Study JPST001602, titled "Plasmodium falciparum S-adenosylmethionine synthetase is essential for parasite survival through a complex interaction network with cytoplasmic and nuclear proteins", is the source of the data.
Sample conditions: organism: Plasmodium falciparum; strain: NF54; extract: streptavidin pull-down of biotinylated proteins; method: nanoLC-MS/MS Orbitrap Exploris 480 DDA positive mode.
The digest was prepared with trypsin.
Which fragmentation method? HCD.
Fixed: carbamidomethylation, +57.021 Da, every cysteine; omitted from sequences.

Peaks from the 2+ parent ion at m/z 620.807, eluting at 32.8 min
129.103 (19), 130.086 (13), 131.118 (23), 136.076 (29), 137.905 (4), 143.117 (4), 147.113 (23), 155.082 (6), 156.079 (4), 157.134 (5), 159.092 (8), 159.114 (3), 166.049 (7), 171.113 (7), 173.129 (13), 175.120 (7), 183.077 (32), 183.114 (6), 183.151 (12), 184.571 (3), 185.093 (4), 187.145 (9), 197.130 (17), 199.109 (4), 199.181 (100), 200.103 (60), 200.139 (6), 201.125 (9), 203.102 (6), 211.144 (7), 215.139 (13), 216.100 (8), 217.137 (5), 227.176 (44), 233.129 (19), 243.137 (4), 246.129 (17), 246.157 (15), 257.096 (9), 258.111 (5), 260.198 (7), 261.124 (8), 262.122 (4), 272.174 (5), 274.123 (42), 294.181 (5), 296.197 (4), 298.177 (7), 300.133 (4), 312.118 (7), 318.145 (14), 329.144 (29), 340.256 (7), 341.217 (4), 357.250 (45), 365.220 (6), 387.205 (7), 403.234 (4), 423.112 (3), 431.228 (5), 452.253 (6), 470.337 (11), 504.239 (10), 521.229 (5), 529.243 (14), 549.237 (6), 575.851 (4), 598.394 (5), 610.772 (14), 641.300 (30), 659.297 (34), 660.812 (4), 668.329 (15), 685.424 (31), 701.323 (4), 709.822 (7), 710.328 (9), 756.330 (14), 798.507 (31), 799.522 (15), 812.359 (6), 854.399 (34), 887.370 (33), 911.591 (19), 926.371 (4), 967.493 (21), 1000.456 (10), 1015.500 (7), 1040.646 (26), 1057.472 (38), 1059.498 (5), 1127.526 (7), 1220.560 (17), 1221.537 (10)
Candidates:
1. LCIWSESAFK (confident, 99%)
Bond coverage: 8 of 9; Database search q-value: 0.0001
Annotation: 274.123 = b2, 854.399 = y7, 147.113 = y1, 967.493 = y8, 129.103 = y1-H2O, 246.129 = a2, 668.329 = y6, 130.086 = y1-NH3, 159.092 = imm. W, 1127.526 = y9, 387.205 = b3, 452.253 = y4, 365.220 = y3, 294.181 = y2
Probably co-isolated: AQEILSQLPIK, 2+, precursor 620.37. Ions: 200.103 = b2, 260.198 = y2, 329.144 = b3, 357.250 = y3, 470.337 = y4, 598.394 = y5, 685.424 = y6, 798.507 = y7, 911.591 = y8, 1040.646 = y9